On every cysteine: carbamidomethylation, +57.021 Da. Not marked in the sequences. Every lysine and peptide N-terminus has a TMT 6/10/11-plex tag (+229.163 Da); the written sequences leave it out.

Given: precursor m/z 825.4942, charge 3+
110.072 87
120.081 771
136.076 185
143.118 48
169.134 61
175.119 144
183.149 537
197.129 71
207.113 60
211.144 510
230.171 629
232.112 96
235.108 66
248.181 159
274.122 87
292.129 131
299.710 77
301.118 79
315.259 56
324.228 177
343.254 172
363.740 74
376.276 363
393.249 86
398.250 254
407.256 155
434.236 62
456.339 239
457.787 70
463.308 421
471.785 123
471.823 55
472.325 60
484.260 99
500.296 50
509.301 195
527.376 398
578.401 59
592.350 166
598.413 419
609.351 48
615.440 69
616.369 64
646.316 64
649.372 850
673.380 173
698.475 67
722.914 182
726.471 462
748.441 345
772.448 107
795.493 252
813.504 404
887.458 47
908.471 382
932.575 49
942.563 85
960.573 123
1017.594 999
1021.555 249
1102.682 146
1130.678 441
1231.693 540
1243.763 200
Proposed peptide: LLAAQSFGLLPILCVGESK (prob. 90%)
Modifications: only the fixed ones | Formula: C108[13C]8H194N24[15N]2O30S | Monoisotopic mass: 2473.4384 Da | Precursor error: +9.0 ppm | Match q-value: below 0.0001
Fragment annotation: 376.28 (y1) | 463.31 (y2) | 592.35 (y3) | 649.37 (y4) | 748.44 (y5) | 908.47 (y6) | 1021.56 (y7) | 1231.69 (y9) | 343.25 (b1) | 456.34 (b2) | 527.38 (b3) | 598.41 (b4) | 726.47 (b5) | 813.50 (b6) | 960.57 (b7) | 1017.59 (b8) | 1130.68 (b9) | 1243.76 (b10) | 795.49 (b6-H2O) | 942.56 (b7-H2O) | 315.26 (a1) | 698.48 (a5) | 932.58 (a7) | 1102.68 (a9) | 183.15 (internal-LP-CO) | 207.11 (internal-SF-CO) | 211.14 (internal-LP) | 235.11 (internal-SF) | 274.12 (internal-LC) | 292.13 (internal-SFG) | 324.23 (internal-LLP) | 484.26 (internal-PILC) | 120.08 (Imm-F) | 230.17 (intact tag)

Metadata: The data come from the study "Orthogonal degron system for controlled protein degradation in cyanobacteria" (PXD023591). The sample derives from Synechococcus elongatus PCC 7942 = FACHB-805. Sample details: strain: PCC 7942; method: TMT labelling, nanoLC-MS/MS Q Exactive HF-X, HCD DDA; mixed conditions: uninduced, 2 h induced, 4 h induced degron system (3 replicates each). The digest was prepared with trypsin.